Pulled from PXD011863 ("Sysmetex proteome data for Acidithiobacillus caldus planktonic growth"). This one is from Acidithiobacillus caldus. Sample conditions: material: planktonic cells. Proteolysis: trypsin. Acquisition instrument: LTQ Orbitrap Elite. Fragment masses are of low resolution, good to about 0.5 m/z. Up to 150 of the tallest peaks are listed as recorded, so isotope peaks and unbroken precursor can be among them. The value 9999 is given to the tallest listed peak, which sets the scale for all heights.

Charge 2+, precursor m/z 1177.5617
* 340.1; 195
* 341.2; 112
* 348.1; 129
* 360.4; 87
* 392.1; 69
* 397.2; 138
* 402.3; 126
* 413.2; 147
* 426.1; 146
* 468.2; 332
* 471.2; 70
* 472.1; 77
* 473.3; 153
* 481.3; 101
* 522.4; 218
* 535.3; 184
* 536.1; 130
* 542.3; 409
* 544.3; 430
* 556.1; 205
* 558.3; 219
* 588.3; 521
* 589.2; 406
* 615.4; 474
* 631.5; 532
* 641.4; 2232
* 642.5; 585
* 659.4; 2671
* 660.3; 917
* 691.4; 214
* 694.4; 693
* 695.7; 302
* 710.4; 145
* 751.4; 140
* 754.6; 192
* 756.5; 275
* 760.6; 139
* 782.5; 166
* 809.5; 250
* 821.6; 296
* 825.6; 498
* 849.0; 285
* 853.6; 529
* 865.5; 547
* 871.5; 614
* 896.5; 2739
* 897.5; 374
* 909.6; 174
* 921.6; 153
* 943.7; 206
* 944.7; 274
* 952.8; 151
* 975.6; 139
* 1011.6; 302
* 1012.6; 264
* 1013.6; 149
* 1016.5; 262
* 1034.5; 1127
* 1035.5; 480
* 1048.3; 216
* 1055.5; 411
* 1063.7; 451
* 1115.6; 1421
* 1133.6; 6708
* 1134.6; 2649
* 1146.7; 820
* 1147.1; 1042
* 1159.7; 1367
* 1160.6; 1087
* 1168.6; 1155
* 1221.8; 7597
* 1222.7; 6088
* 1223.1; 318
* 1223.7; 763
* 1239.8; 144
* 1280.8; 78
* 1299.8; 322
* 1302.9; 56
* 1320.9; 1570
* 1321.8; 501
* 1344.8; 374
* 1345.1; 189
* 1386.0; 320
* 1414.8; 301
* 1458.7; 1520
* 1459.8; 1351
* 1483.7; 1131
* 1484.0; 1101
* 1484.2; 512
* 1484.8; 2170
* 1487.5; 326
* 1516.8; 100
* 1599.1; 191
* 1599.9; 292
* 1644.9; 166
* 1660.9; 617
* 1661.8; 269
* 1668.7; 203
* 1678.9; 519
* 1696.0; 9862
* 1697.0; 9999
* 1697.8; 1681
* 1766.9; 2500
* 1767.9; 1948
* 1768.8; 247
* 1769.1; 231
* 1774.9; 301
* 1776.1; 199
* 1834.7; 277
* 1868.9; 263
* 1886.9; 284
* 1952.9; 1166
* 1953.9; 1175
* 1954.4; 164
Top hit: HTYWAPDYVPLDSDILACFK, almost certain, 99%
Precursor error: -0.0 ppm
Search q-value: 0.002
Source protein: Ribulose bisphosphate carboxylase large chain (cbbL, A0A1E7YS71)
Taxon: Acidithiobacillus caldus
Measured neutral mass: 2353.109 Da
Marked peaks: b3 at 402.3 | y4 at 468.2 | b4 at 588.3 | a5 at 631.5 | b5-H2O at 641.4 | b5-H2O isotope at 642.5 | b5 at 659.4 | b5 isotope at 660.3 | y6 at 694.4 | b6 at 756.5 | y7 at 809.5 | b7 at 871.5 | y8 at 896.5 | y8 isotope at 897.5 | y9 at 1011.6 | b8-H2O at 1016.5 | b8 at 1034.5 | b8 isotope at 1035.5 | b9-H2O at 1115.6 | b9 at 1133.6 | b9 isotope at 1134.6 | p-H2O++ at 1168.6 | y11 at 1221.8 | y11 isotope at 1222.7 | y12 at 1320.9 | y12 isotope at 1321.8 | b12 at 1458.7 | b12 isotope at 1459.8 | y13 at 1483.7 | b14 at 1660.9 | b14 isotope at 1661.8 | y15-NH3 at 1678.9 | y15 at 1696.0 | y15 isotope at 1697.0 | y16 at 1766.9 | y16 isotope at 1767.9 | b16-H2O at 1868.9 | b16 at 1886.9 | y17 at 1952.9 | y17 isotope at 1953.9